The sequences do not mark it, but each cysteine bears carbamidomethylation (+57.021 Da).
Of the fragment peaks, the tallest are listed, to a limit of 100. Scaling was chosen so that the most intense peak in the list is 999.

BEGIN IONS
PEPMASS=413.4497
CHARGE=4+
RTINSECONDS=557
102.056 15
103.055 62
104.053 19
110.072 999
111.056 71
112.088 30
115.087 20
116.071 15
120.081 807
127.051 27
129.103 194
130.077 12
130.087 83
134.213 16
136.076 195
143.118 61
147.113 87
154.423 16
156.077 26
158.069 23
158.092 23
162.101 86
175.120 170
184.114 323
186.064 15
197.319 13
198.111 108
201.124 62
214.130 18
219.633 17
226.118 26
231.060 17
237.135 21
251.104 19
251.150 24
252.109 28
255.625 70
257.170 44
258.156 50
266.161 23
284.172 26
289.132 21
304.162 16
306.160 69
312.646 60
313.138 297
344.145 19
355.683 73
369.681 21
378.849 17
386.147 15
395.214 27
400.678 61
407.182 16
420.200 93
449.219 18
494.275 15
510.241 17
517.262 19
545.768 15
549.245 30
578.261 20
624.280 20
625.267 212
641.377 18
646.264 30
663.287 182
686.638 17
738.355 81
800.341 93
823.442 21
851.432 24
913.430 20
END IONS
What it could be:
1) RTHN(deam)DIIHNENMR, probability 0.99
Mods: deamidation on N4
Chemical formula: C66H107N25O23S
Monoisotopic mass: 1649.7692 Da
Mass error: +0.3 ppm
Matched intensity: 51%
Cleavages seen: 11 of 12
Observed mass: 1649.770 Da
Interpreted peaks:
mz,ion
110.072,immonium H
313.138,b5^2+
625.267,b5
663.287,y5
175.120,y1
198.111,b3^2+
800.341,y6
420.200,y3
738.355,b6
255.625,b4^2+
306.160,y2
400.678,y6^2+
258.156,b2
549.245,y4
112.088,immonium R-NH3
646.264,y5-NH3
252.109,int HN
395.214,b3
851.432,b7
251.150,int IH
158.092,y1-NH3
369.681,b6^2+
289.132,y2-NH3
823.442,a7
913.430,y7
104.053,immonium M
344.145,int N(deam)DI
449.219,b11^3+
231.060,int N(deam)D
510.241,b4
102.056,immonium E

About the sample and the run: Taxon: Homo sapiens. Experimental condition: strain: SW480; material: colon carcinoma cells; treatment: KP1537; extract: cytoplasmic fraction; method: shotgun LC-MS/MS, Q Exactive. Proteolysis was carried out with trypsin. Acquired with HCD fragmentation.